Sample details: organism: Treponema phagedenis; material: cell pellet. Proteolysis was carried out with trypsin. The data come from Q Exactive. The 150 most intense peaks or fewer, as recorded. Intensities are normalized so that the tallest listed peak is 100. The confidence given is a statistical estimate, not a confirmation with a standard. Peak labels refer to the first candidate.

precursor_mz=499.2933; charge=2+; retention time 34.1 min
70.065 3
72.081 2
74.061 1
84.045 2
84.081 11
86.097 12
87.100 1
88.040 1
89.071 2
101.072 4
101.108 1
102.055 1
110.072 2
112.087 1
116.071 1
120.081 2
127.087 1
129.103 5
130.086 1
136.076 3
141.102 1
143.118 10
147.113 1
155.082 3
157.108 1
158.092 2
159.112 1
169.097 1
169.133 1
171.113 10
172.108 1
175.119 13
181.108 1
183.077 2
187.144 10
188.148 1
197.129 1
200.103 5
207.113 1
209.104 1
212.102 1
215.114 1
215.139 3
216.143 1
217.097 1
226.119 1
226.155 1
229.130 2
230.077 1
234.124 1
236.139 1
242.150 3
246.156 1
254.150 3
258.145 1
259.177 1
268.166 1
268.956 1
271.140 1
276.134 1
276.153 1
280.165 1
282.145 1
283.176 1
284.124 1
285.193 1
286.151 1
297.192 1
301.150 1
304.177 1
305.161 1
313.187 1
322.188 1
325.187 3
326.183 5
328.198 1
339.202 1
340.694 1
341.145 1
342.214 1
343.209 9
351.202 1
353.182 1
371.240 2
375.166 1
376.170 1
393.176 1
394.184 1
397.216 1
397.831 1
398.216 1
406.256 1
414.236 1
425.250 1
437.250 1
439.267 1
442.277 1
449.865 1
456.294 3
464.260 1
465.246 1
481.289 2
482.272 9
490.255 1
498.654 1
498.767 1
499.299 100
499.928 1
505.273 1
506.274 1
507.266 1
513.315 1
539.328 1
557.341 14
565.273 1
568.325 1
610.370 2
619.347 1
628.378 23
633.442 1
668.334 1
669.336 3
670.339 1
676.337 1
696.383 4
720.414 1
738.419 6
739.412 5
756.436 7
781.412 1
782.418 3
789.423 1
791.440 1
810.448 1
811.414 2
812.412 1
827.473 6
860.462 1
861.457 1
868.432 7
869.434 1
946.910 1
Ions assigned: 70.065 [imm P]; 74.061 [imm T]; 84.045 [imm Q-NH3]; 86.097 [imm L/I]; 87.100 [imm L/I 13C]; 101.072 [imm Q]; 112.087 [imm R-NH3]; 141.102 [internal-PA-CO]; 143.118 [a2]; 157.108 [y1-H2O]; 158.092 [y1-NH3]; 169.097 [internal-PA]; 171.113 [b2]; 172.108 [internal-AQ-CO]; 175.119 [y1]; 187.144 [internal-TL-CO]; 188.148 [internal-TL-CO 13C]; 197.129 [internal-TL-H2O]; 200.103 [internal-AQ]; 215.139 [internal-TL]; 216.143 [internal-TL 13C]; 229.130 [y2-NH3]; 242.150 [b3]; 246.156 [y2]; 271.140 [internal-AQA]; 301.150 [internal-QAT]; 313.187 [internal-LAQ]; 326.183 [y3-NH3]; 343.209 [y3]; 353.182 [b4-NH3]; 414.236 [y8^2]; 439.267 [y4-NH3]; 456.294 [y4]; 539.328 [y5-H2O]; 557.341 [y5]; 610.370 [y6-H2O]; 628.378 [y6]; 738.419 [y7-H2O]; 739.412 [y7-NH3]; 756.436 [y7]; 810.448 [y8-NH3]; 827.473 [y8]
Call: GLAQATLPAR
ID confidence: secure
Modifications: none
Elemental formula: C43H76N14O13
Calculated monoisotopic mass: 996.5716 Da
Mass error: +0.4 ppm
Share of listed intensity explained: 44%
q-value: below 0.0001
Precursor neutral mass: 996.572 Da
Order not fixed by the main ion series: G1-L2